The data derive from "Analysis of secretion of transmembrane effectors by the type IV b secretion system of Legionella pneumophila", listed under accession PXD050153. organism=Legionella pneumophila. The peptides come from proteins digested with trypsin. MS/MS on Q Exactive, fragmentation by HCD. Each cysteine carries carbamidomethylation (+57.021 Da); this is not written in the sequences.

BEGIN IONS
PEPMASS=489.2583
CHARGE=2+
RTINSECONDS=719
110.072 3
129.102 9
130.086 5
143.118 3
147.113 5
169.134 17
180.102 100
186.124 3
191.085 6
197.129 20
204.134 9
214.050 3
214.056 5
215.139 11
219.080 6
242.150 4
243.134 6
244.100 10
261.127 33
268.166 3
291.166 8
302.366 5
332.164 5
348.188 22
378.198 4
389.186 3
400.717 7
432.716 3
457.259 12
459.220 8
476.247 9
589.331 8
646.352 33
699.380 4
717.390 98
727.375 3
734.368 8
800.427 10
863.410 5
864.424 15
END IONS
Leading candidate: LM[+15.9949]AGLQGSGK
Certainty: 0.99
Also possible: none in contention
Molecular formula: C40H72N12O14S | Precursor error: +0.9 ppm | Cleavages seen: 9 of 9 | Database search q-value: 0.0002 | From protein: Signal recognition particle protein (ffh, A0AAP3HFS4) | Residues: 104-113 | Protein's organism: Legionella pneumophila | Peptide ends: one end was not made by the enzyme | Stretches of unproven order: none
Peak identities: 129.102 [y1-H2O+], 130.086 [y1-NH3+], 147.113 [y1+], 186.124 [y2-H2O+], 191.085 [int. M[+15.9949]A-CO], 197.129 [b2-CH4SO+], 204.134 [y2+], 219.080 [int. M[+15.9949]A], 242.150 [int. LQ], 261.127 [b2+], 268.166 [b3-CH4SO+], 291.166 [y3+], 332.164 [b3+], 348.188 [y4+], 389.186 [b4+], 400.717 [y9-CH4SO++], 432.716 [y9++], 457.259 [precursor-CH4SO++], 459.220 [y5-NH3+], 476.247 [y5+], 589.331 [y6+], 646.352 [y7+], 699.380 [y8-H2O+], 717.390 [y8+], 800.427 [y9-CH4SO+], 864.424 [y9+]